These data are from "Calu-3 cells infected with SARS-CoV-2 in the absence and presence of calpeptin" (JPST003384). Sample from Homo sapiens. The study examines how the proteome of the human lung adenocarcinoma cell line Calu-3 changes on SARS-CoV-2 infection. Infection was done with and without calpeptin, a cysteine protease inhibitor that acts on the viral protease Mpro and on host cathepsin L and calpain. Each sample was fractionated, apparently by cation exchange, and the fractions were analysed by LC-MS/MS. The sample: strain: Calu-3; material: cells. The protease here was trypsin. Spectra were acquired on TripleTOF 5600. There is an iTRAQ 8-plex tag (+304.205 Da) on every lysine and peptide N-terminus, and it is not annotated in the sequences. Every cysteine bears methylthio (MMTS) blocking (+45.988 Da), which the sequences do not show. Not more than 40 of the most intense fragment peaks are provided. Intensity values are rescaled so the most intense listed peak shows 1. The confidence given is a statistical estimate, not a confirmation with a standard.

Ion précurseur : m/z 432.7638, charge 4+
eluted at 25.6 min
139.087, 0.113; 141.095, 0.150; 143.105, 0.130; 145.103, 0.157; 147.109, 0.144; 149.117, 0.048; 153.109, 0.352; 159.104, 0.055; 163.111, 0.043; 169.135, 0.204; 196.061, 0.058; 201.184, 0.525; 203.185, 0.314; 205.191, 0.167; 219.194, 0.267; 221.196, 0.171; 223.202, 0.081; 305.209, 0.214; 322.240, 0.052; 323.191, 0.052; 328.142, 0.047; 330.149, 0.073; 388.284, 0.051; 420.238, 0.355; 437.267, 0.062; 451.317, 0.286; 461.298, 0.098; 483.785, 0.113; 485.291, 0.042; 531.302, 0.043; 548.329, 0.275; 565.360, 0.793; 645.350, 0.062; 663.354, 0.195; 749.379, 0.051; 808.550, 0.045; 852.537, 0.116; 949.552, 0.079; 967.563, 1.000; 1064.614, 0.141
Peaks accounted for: y1 (451.32), y2 (565.36), b1 (420.24), b2 (852.54), b3 (967.56), b4 (1064.61), y2-NH3 (548.33), b3-H2O (949.55), tag ion (305.21)
Call: DKDPVNK
Match probability: 0.99
Chemical formula: C55[13C]21H130N19[15N]3O22 | Calculated mass: 1727.0346 Da | Error: -4.9 ppm | Backbone bonds with an ion: 6 of 6 | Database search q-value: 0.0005 | Protein: Small ribosomal subunit protein eS25 (RPS25, P62851) | Protein positions: 19-25 | Precursor neutral mass: 1727.026 Da | Order taken from the database: none